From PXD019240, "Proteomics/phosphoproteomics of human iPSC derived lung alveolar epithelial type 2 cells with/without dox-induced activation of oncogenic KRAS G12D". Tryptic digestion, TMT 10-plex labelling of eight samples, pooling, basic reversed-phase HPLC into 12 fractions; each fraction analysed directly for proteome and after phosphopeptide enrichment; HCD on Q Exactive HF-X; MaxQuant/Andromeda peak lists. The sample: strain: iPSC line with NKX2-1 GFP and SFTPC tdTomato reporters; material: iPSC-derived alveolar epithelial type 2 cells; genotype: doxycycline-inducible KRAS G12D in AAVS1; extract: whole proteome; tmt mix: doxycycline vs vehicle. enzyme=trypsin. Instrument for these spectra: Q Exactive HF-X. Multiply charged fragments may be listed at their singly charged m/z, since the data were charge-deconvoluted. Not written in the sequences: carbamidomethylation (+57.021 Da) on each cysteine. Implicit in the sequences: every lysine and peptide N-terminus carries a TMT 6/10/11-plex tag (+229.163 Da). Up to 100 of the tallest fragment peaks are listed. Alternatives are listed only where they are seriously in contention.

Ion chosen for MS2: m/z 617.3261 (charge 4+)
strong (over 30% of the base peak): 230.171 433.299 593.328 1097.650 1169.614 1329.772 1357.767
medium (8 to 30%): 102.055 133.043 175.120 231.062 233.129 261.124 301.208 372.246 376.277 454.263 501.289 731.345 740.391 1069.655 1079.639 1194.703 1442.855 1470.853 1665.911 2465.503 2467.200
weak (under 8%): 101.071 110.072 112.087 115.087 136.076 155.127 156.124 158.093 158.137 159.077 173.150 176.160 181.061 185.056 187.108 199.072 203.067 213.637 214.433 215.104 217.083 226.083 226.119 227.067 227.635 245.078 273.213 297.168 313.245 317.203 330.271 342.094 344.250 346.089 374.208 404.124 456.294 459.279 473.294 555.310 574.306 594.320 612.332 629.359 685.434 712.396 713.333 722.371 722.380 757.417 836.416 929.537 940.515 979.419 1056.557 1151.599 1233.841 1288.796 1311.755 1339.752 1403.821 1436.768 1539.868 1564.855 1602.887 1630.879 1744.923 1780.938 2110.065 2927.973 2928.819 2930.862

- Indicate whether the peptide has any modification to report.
  Nope.

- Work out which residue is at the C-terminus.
  Lysine, K.

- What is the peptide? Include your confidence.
  1) SHTGQKPYICNECGK: 0.99

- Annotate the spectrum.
  y1 376.28; y2 433.30; y3 593.33; y3++ 297.17; y4 722.37; y5 836.42; b1 317.20; b2 454.26; b2++ 227.64; b3 555.31; b4 612.33; b5 740.39; b6 1097.65; b7 1194.70; b8 1357.77; b9 1470.85; b10 1630.88; b11 1744.92; y6-NH3 979.42; b4-H2O 594.32; b5-H2O 722.38; b6-H2O 1079.64; b8-H2O 1339.75; a5 712.40; a6 1069.66; a8 1329.77; a9 1442.86; a10 1602.89; internal-PYI 374.21; internal-CNE 404.12; imm. Q 101.07; imm. E 102.06; imm. H 110.07; imm. C(cam) 133.04; imm. Y 136.08; intact tag 230.17

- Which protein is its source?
  Zinc finger protein 616 (ZNF616, Q08AN1), residues 262 to 276.

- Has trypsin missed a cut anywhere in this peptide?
  No missed sites.